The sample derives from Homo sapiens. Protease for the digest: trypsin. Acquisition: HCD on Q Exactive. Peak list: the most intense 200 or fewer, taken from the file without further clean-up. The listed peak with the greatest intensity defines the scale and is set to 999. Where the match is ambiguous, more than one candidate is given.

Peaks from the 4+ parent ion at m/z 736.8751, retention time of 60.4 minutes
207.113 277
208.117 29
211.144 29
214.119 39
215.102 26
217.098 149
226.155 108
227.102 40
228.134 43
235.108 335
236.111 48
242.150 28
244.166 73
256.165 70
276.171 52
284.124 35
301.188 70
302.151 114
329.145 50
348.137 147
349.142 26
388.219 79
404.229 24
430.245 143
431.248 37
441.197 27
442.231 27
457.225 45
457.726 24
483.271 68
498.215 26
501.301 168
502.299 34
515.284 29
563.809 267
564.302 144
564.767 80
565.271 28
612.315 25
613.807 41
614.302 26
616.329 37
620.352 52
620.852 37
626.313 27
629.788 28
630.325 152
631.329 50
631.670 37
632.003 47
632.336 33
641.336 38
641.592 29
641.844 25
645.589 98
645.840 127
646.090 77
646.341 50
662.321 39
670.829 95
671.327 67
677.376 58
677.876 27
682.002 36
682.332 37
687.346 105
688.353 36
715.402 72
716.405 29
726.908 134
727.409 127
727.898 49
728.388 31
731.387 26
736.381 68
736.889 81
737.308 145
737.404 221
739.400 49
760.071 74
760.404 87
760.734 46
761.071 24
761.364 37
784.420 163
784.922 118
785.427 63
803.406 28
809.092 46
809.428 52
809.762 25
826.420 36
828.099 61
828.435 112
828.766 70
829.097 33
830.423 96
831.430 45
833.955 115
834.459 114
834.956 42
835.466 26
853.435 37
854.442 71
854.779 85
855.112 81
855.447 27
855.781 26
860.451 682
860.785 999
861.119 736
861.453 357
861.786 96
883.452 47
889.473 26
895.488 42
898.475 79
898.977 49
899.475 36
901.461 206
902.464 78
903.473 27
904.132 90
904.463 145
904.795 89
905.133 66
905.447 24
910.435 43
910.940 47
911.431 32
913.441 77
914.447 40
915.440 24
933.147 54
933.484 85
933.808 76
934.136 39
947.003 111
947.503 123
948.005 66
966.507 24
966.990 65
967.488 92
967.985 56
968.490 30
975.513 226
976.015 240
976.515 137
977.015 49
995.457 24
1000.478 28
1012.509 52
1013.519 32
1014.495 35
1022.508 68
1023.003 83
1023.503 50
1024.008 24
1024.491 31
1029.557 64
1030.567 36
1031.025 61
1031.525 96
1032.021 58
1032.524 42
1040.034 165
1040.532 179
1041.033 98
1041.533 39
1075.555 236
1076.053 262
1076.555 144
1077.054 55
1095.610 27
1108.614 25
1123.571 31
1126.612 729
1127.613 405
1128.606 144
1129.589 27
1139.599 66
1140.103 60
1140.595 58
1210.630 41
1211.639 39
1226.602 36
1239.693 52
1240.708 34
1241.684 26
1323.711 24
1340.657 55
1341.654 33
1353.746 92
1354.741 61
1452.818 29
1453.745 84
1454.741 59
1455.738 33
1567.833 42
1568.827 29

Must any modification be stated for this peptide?
No modification to report.

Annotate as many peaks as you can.
a2 at 207.113; a2 13C at 208.117; LP internal at 211.144; VN internal at 214.119; VD internal at 215.102; b2-H2O at 217.098; y2-H2O at 226.155; PE internal at 227.102; NL internal at 228.134; b2 at 235.108; b2 13C at 236.111; y5-H2O(2+) at 242.150; y2 at 244.166; FK internal at 276.171; EGP internal at 284.124; y3 at 301.188; PGF internal at 302.151; DVN internal at 329.145; b3-H2O at 348.137; b3-H2O 13C at 349.142; y4 at 388.219; GFKA internal at 404.229; PGFK internal at 430.245; PGFK internal 13C at 431.248; PEVD internal at 441.197; y9-H2O(2+) at 442.231; y5 at 501.301; y10(2+) at 515.284; y11(2+) at 563.809; y6 at 616.329; y12(2+) at 620.352; y12(2+) 13C at 620.852; PKADVD internal at 626.313; PGFKAE internal at 630.325; PGFKAE internal 13C at 631.329; PGFKAE internal 13C2 at 632.336; y25(4+) at 645.589; y25(4+) 13C at 645.840; y25(4+) 13C2 at 646.090; y25(4+) 13C3 at 646.341; y13(2+) at 677.376; y13(2+) 13C at 677.876; y7 at 715.402; y7 13C at 716.405; y14(2+) at 726.908; y14(2+) 13C at 727.409; y22(3+) at 760.071; y22(3+) 13C at 760.404; y22(3+) 13C2 at 760.734; y22(3+) 13C3 at 761.071; y15(2+) at 784.420; y15(2+) 13C at 784.922; y15(2+) 13C2 at 785.427; y23(3+) at 809.092; y23(3+) 13C at 809.428; y23(3+) 13C2 at 809.762; y24(3+) at 828.099; y24(3+) 13C at 828.435; y24(3+) 13C2 at 828.766; y24(3+) 13C3 at 829.097; y8 at 830.423; y8 13C at 831.430; y16(2+) at 833.955; y16(2+) 13C at 834.459; y16(2+) 13C2 at 834.956; y25(3+) at 860.451; y25(3+) 13C at 860.785; y25(3+) 13C2 at 861.119; y25(3+) 13C3 at 861.453; y9-H2O at 883.452; y17-H2O(2+) at 889.473; y17(2+) at 898.475; y17(2+) 13C at 898.977; y17(2+) 13C2 at 899.475; y9 at 901.461; y9 13C at 902.464; y9 13C2 at 903.473; y26(3+) at 904.132; y26(3+) 13C at 904.463; y26(3+) 13C2 at 904.795; y26(3+) 13C3 at 905.133; y27(3+) at 933.147; y27(3+) 13C at 933.484; y18(2+) at 947.003; y18(2+) 13C at 947.503; y18(2+) 13C2 at 948.005; y19-H2O(2+) at 966.507; y19-NH3(2+) at 966.990; y19-NH3(2+) 13C at 967.488; y19-NH3(2+) 13C2 at 967.985; y19-NH3(2+) 13C3 at 968.490; y19(2+) at 975.513; y19(2+) 13C at 976.015; y19(2+) 13C2 at 976.515; y19(2+) 13C3 at 977.015; b9 at 995.457; b19(2+) at 1022.508; b19(2+) 13C at 1023.003; b19(2+) 13C2 at 1023.503; b19(2+) 13C3 at 1024.008; y10 at 1029.557; y10 13C at 1030.567; y20-H2O(2+) at 1031.025; y20-NH3(2+) at 1031.525; y20-NH3(2+) 13C at 1032.021; y20-NH3(2+) 13C2 at 1032.524; y20(2+) at 1040.034; y20(2+) 13C at 1040.532; y20(2+) 13C2 at 1041.033; y20(2+) 13C3 at 1041.533; y21(2+) at 1075.555; y21(2+) 13C at 1076.053; y21(2+) 13C2 at 1076.555; y21(2+) 13C3 at 1077.054; y11 at 1126.612; y11 13C at 1127.613; y22(2+) at 1139.599; y22(2+) 13C at 1140.103; y22(2+) 13C2 at 1140.595; y12 at 1239.693; y13 at 1353.746; y13 13C at 1354.741; y14 at 1452.818; y15 at 1567.833; y15 13C at 1568.827

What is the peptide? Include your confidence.
FSMPGFKAEGPEVDVNLPKADVDISGPK
Conf.: 0.99